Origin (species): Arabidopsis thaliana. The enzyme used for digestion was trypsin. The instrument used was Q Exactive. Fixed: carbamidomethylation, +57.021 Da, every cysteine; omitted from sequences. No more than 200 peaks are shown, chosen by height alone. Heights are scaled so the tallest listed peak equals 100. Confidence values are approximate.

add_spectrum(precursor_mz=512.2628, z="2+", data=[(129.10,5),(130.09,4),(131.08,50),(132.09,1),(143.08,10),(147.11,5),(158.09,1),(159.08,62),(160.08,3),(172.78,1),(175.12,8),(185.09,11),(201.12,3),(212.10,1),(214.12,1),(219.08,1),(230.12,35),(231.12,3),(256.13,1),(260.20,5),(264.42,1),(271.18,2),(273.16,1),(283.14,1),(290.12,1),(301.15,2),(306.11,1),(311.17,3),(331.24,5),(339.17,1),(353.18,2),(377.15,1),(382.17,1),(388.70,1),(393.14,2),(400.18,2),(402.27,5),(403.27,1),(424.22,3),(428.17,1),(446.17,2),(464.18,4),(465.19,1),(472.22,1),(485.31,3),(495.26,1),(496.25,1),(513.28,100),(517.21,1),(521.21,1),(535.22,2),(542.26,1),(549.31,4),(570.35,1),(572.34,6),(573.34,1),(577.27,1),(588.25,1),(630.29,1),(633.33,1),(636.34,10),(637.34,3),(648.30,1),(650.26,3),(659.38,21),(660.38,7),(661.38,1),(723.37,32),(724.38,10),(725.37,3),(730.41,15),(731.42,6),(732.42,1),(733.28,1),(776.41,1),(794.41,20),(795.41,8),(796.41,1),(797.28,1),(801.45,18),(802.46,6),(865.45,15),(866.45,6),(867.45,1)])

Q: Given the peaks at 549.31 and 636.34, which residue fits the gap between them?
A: Delta = 87.03; match: serine (S) (residue mass 87.03).

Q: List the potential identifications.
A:
1) SAAASSM[+15.9949]AALK [99%]

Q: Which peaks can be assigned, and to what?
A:
b2: 159.08
a2: 131.08
b3: 230.12
y7: 723.37
y7-CH4SO: 659.38
y8: 794.41
y9-CH4SO: 801.45
y8-CH4SO: 730.41
y9: 865.45
y7+i: 724.38
y6: 636.34
AA internal: 143.08
y8+i: 795.41
y7-CH4SO+i: 660.38
y9+i: 866.45
y9-CH4SO+i: 802.46
y6-CH4SO: 572.34
y8-CH4SO+i: 731.42
y1: 147.11
y2: 260.20
y3: 331.24
y1-H2O: 129.10
y4: 402.27
y5: 549.31
y1-NH3: 130.09
b2+i: 160.08
y6+i: 637.34
b3+i: 231.12
y5-CH4SO: 485.31
y9-H2O^2: 424.22
b4: 301.15
ASSM[+15.9949] internal: 393.14
y7-H2O^2: 353.18
a4: 273.16
b3-H2O: 212.10
y8-H2O^2: 388.70
a2+i: 132.09
SM[+15.9949]AA internal: 377.15
y8-H2O: 776.41
M[+15.9949]AA internal: 290.12
y6-CH4SO+i: 573.34
SM[+15.9949]A internal: 306.11
b4-H2O: 283.14
AAA internal: 214.12
y4+i: 403.27
y8-CH4SO+2i: 732.42
M[+15.9949]A internal: 219.08

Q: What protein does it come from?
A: ATP-citrate synthase beta chain protein 1 (ACLB-1, Q9C522), residues 90 to 100; number of other genes with the same peptide: 3.